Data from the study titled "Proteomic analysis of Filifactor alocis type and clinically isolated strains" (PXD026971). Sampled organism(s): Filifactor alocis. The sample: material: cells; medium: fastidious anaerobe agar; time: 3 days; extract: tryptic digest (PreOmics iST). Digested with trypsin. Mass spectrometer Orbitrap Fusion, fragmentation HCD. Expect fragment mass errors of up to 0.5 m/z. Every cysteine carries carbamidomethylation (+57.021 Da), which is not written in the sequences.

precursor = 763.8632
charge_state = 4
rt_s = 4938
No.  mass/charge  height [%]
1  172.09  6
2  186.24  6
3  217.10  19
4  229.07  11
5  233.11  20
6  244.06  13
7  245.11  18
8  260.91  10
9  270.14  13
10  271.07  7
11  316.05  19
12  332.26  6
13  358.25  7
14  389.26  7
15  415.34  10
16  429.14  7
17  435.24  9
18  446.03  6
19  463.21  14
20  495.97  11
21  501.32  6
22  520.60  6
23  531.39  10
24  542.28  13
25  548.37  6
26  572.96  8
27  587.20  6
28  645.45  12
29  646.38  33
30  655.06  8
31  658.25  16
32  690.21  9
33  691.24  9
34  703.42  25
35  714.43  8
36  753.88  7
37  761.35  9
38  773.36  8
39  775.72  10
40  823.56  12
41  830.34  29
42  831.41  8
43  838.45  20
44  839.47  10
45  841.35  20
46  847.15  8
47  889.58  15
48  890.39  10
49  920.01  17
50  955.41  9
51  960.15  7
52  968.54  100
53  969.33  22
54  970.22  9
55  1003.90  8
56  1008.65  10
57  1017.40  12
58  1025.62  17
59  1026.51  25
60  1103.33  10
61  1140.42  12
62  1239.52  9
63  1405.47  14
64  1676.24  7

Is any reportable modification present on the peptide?
No modifications to list.

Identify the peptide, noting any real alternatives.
{"MIAFIGGAQIDPYGNVNSTCIGDYHNPK": "99%"}

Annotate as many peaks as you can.
217.10  a_2
244.06  y_2
245.11  b_2
316.05  b_3
358.25  y_3
463.21  b_4
646.38  y_11++ or y_17+++
658.25  y_5
690.21  b_7
703.42  y_12++
761.35  b_8
773.36  y_6
830.34  y_7
831.41  y_7 isotope
838.45  y_15++
920.01  y_16++
968.54  y_17++
1017.40  y_18-NH3++ or y_18-H2O++
1140.42  b_22++
1239.52  y_23++
1405.47  y_12

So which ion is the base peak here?
Ion: y_17++. m/z: 968.54. Corresponds to the last 17 residues (PYGNVNSTCIGDYHNPK), charge 2+.

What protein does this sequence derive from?
Glutaconate CoA-transferase subunit B (gctB, D6GTN2), residues 102 to 129.

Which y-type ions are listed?
y2, y3, y5, y6, y7, y12, y15, y16, y17 and y23.

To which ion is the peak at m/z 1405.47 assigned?
m/z: 1405.47 | Ion: y_12 | Description: the last 12 residues (NSTCIGDYHNPK), charge 1+